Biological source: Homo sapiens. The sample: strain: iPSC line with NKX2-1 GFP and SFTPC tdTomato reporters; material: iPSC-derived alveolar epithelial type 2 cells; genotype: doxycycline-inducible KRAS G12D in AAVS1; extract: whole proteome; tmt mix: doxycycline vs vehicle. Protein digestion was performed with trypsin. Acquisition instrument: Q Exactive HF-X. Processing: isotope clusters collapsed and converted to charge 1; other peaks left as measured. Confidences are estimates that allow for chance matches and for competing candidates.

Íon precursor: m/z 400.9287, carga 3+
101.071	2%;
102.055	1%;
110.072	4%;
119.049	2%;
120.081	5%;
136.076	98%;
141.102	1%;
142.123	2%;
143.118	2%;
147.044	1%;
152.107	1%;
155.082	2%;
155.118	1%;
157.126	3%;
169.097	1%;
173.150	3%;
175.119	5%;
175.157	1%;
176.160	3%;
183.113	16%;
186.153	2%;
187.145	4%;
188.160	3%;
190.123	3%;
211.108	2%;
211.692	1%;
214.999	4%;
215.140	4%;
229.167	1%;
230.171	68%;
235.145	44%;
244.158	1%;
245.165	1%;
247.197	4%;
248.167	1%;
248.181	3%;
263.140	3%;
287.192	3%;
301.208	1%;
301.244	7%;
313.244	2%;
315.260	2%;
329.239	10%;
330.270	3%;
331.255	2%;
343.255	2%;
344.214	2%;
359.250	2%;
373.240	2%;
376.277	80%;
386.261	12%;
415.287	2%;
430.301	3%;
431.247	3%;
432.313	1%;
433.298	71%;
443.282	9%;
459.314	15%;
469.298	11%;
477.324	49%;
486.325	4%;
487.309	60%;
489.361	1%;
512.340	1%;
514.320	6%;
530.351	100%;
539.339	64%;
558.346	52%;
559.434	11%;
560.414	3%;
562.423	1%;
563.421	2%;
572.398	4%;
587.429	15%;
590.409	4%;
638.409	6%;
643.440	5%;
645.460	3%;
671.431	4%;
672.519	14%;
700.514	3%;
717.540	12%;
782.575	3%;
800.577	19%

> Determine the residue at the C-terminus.
Lysine, i.e. K.

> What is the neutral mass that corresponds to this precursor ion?
Evaluating 3 × (m/z − 1.00728) gives 1199.764 Da.

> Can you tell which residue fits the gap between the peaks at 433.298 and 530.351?
The separation is 97.053, consistent with proline (P) at residue mass 97.053.

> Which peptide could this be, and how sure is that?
{"[TMT6plex]-VGTALPGK[TMT6plex]": "almost certain, 99%"}

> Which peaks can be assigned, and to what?
mz,ion
155.082,internal PG
230.171,whole tag
301.244,a1
329.239,b1
359.250,y1-NH3
376.277,y1
386.261,b2
415.287,y2-H2O
433.298,y2
459.314,a3
469.298,b3-H2O
487.309,b3
512.340,y3-H2O
530.351,y3
558.346,b4
643.440,y4
671.431,b5

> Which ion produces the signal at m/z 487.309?
m/z 487.309 is assigned as b3, that is, the first 3 residues (VGT), charge 1+.